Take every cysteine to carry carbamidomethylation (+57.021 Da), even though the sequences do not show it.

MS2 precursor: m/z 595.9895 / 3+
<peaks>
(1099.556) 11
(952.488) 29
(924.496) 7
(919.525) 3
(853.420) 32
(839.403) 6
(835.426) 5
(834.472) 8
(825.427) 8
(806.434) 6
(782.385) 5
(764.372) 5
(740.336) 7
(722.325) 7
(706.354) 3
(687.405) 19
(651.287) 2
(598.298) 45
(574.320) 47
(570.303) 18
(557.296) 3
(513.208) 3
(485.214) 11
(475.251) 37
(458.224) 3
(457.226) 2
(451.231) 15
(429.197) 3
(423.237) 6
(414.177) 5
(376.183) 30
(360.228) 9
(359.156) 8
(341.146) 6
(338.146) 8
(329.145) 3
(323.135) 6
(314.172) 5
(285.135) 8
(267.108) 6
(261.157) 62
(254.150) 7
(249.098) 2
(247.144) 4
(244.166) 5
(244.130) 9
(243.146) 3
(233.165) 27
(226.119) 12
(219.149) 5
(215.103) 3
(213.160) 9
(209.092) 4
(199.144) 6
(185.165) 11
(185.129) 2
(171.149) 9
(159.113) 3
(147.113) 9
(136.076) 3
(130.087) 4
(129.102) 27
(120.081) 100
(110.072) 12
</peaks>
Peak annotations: [(147.113, "y1 +K"), (261.157, "y2 +N"), (376.183, "y3 +D"), (475.251, "y4 +V"), (574.320, "y5 +V"), (687.405, "y6 +I"), (834.472, "y7 +F"), (185.129, "b2 +IA"), (314.172, "b3 +E"), (451.231, "b4 +H"), (226.119, "b4^2"), (598.298, "b5 +F"), (782.385, "b7 +PS"), (853.420, "b8 +A"), (952.488, "b9 +V"), (1099.556, "b10 +F"), (129.102, "y1-18"), (130.087, "y1-17"), (243.146, "y2-18"), (244.130, "y2-17"), (359.156, "y3-17"), (458.224, "y4-17"), (557.296, "y5-17"), (764.372, "b7-18"), (423.237, "a4"), (570.303, "a5"), (825.427, "a8"), (924.496, "a9"), (171.149, "internal VV-28"), (185.165, "internal IV-28"), (199.144, "internal VV"), (213.160, "internal IV"), (215.103, "internal VD"), (219.149, "internal VF-28"), (247.144, "internal VF"), (249.098, "internal EH-18"), (267.108, "internal EH"), (285.135, "internal HF"), (329.145, "internal VDN"), (338.146, "internal AEH"), (360.228, "internal VFI"), (414.177, "internal EHF"), (485.214, "internal AEHF"), (110.072, "imm(H)"), (120.081, "imm(F)")]
Best candidate: IAEHFPSAVFIVVDNK (confidence 0.99)
Modified residues: none | Chemical formula: C84H128N20O23 | Calculated monoisotopic mass: 1784.9461 Da | Bonds covered: 13 of 15 | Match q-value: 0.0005 | Measured neutral mass: 1784.947 Da | Residues the ladder does not order: I1-A2, P6-S7

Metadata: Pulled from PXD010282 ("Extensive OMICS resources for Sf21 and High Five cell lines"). The study covers Spodoptera frugiperda and Trichoplusia ni. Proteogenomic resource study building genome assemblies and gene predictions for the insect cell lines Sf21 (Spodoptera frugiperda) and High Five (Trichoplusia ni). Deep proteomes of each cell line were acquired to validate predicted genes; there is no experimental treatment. Recorded for this sample: strain: Sf21; material: cells; extract: tryptic peptides, high pH reversed-phase prefractionated; method: MaxQuant Andromeda peak list, HCD FTMS. Protein cleavage by trypsin. These are deconvoluted peaks, so an ion of higher charge, the precursor included, can appear at its 1+ m/z.